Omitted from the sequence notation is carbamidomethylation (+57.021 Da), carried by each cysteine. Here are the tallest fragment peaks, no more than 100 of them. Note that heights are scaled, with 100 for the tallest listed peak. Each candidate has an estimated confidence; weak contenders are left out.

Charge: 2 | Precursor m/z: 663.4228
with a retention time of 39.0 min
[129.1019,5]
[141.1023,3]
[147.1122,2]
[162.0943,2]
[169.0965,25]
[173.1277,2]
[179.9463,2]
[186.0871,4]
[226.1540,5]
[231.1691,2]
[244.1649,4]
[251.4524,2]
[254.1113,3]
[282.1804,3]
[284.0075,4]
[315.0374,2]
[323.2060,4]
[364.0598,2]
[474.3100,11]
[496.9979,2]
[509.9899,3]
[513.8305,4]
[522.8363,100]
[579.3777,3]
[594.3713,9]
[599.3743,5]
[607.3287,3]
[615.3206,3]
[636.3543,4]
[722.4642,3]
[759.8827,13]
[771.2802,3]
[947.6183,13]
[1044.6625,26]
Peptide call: PAIPPKKPRPPK - confident
PTMs: none | Molecular formula: C63H108N18O13 | Monoisotopic mass: 1324.8343 Da | Share of listed intensity explained: 76% | Cleavages seen: 7 of 11 | Organism: Homo sapiens | Order taken from the database: P1-A2, P5-K6, P8-P10
Interpreted peaks: y1 at 147.1122, y2 at 244.1649, y5 at 594.3713, y6 at 722.4642, y8 at 947.6183, y8++ at 474.3100, y9 at 1044.6625, y9++ at 522.8363, y10++ at 579.3777, b2 at 169.0965, b3 at 282.1804, y1-H2O at 129.1019, y2-H2O at 226.1540, y3-H2O at 323.2060, a2 at 141.1023

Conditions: Sample from Homo sapiens. Ions fragmented via HCD.